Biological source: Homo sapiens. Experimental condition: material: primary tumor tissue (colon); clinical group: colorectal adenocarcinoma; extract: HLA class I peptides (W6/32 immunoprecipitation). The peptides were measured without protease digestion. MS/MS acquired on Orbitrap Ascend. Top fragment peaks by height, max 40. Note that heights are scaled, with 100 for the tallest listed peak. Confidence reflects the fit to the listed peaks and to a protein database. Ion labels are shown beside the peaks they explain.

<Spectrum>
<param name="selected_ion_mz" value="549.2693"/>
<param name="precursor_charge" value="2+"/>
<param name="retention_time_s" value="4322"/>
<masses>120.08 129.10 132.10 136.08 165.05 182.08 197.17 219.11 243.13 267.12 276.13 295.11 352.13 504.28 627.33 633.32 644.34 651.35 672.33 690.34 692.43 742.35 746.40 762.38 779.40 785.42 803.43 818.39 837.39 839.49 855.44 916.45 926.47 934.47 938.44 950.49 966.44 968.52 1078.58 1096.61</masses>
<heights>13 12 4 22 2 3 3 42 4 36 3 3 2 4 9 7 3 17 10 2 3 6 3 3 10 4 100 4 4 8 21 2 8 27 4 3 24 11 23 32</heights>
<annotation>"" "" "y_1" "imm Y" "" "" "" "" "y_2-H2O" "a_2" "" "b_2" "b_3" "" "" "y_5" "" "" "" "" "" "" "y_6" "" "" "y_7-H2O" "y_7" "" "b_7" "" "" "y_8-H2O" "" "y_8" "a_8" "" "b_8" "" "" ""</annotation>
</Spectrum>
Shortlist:
1) YMGIRDTEL, secure
Elemental formula: C47H76N12O16S; Intensity explained: 49%; Organism: Homo sapiens; Observed mass: 1096.524 Da
Probable second peptide in the scan: ATFQFTVER (2+), giving y_4 504.28, y_5 651.35, y_6 779.40, y_7 926.47